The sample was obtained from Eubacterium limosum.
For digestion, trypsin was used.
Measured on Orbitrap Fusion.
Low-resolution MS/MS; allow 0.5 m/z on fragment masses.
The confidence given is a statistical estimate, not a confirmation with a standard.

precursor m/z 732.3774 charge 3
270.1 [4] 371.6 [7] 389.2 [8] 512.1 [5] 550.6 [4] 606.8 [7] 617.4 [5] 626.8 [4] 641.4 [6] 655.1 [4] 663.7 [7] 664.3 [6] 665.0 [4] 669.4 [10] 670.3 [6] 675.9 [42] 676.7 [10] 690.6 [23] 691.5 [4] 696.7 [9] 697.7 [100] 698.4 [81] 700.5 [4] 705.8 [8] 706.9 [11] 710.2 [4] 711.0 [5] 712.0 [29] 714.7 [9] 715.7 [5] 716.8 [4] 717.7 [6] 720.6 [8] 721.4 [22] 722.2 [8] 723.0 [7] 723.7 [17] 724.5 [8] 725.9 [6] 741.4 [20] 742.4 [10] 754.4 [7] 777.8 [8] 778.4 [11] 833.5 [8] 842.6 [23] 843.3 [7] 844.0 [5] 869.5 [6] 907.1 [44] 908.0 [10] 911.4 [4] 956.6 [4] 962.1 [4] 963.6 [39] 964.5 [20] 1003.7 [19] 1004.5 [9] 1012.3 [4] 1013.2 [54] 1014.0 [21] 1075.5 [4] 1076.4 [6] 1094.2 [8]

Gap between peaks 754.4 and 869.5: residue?
The peaks are 115.1 apart, matching aspartate (D) with residue mass 115.0.

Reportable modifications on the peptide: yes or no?
No reportable modification.

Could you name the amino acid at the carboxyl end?
That is lysine (K).

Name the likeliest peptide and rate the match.
AVVLEEIDNLHGTGSIEVDGK
Estimated confidence: 0.99
Other contenders: none

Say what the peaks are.
270.1 [b3] | 606.8 [y12 2+] | 617.4 [b11 2+] | 641.4 [b6] | 675.9 [y19 3+] | 696.7 [b13 2+] | 721.4 [y14 2+] | 754.4 [b7] | 777.8 [y15 2+] | 842.6 [y16 2+] | 869.5 [b8] | 907.1 [y17 2+] | 963.6 [y18 2+] | 1013.2 [y19 2+]

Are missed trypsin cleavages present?
No missed cleavages.

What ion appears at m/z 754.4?
m/z 754.4: b7, the first 7 residues (AVVLEEI), charge 1+.